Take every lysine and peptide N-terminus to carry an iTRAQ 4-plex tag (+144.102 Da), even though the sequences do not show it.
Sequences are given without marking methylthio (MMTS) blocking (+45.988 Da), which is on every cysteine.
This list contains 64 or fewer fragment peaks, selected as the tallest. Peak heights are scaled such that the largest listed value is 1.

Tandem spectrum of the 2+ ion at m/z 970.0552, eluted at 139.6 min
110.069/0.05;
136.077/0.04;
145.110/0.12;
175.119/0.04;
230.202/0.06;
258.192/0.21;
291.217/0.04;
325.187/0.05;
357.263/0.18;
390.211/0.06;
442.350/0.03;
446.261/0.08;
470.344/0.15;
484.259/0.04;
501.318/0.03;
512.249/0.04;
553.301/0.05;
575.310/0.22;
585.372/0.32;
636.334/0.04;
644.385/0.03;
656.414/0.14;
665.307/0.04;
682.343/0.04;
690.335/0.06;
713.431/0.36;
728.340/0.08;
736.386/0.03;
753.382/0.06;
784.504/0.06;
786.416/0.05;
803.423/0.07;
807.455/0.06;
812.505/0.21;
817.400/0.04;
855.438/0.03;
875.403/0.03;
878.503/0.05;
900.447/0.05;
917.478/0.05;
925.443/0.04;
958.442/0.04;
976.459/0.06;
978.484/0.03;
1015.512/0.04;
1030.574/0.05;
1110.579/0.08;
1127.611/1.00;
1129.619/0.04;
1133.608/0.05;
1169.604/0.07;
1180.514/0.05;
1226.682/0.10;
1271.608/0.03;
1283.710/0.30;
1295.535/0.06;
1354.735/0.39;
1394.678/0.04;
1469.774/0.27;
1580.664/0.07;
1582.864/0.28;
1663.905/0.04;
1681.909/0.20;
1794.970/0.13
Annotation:
175.119 → y1
575.310 → y5
690.335 → y6
803.423 → y7
917.478 → y8
1127.611 → y10
1226.682 → y11
1283.710 → y12
1354.735 → y13
1469.774 → y14
1582.864 → y15
1681.909 → y16
258.192 → b1
357.263 → b2
470.344 → b3
585.372 → b4
656.414 → b5
713.431 → b6
812.505 → b7
900.447 → y8-17
1110.579 → y10-17
1663.905 → y16-18
230.202 → a1
442.350 → a3
784.504 → a7
325.187 → internal-PLN
553.301 → internal-PLNLD
682.343 → internal-PLNLDE
145.110 → cleaved tag
Best match: IVLDAGVPLNLDEAVTR (99%)
Monoisotopic mass: 1938.0908 Da; Precursor error: +2.6 ppm; Explained intensity: 75%; Stretches of unproven order: P8-L9, E13-T16

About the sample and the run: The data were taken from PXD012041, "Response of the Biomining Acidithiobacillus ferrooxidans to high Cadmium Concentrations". The sample under study is from Acidithiobacillus ferrooxidans ATCC 53993. Recorded for this sample: strain: ATCC 53993; material: cells; itraq mix: control (114), adapted to 100 mM CdSO4 (115), 60 min shock in 75 mM CdSO4 (116). Proteins were digested with trypsin. MS used: TripleTOF 5600.